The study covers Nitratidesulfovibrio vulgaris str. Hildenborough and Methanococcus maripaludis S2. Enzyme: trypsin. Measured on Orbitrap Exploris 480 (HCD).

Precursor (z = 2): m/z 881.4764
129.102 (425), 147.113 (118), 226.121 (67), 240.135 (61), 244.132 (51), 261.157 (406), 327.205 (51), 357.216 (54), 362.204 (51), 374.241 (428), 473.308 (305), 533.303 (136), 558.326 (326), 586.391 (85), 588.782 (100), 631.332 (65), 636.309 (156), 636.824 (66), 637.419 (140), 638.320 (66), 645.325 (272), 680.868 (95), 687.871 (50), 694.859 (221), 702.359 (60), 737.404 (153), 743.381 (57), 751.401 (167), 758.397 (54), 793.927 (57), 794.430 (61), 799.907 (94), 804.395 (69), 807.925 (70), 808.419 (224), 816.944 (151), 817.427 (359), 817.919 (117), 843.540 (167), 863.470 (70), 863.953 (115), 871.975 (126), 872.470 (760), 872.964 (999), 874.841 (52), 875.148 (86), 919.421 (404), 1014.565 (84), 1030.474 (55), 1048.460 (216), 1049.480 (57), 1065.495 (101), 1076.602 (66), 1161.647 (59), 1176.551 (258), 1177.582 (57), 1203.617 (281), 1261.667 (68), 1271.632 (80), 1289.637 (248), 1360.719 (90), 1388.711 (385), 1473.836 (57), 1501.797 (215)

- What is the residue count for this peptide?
  The peptide is 14 residues long.

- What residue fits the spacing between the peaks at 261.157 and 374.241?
  A gap of 113.084 fits leucine or isoleucine (L/I), residue mass 113.084.

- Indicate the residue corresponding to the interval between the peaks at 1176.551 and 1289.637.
  The separation is 113.086, consistent with leucine or isoleucine (L/I) at residue mass 113.084.

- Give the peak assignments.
  y1-18 at 129.102, y1 at 147.113, y2-17 at 244.132, y2 at 261.157, int VLN at 327.205, y3-17 at 357.216, a3 at 362.204, y3 at 374.241, y4 at 473.308, y5 at 586.391, b9^2 at 588.782, b10^2 at 645.325, b11^2 at 694.859, b12^2 at 751.401, b13-17^2 at 799.907, b6 at 804.395, b13^2 at 808.419, y7 at 843.540, precursor-18^2 at 872.470, precursor-17^2 at 872.964, b7 at 919.421, b8 at 1048.460, b9 at 1176.551, b10-18 at 1271.632, b10 at 1289.637, a11 at 1360.719, b11 at 1388.711, b12 at 1501.797

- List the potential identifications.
  ELFREEDEKIVLNK
Estimated probability: 0.99
Alternative assignments: -

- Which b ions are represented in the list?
  b6, b7, b8, b9, b10, b11, b12 and b13.

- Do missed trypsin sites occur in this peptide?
  Yes; the enzyme missed 2, after R4 and K9.

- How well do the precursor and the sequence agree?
  The calculated value is m/z 881.4727, and the resulting error is +4.2 ppm.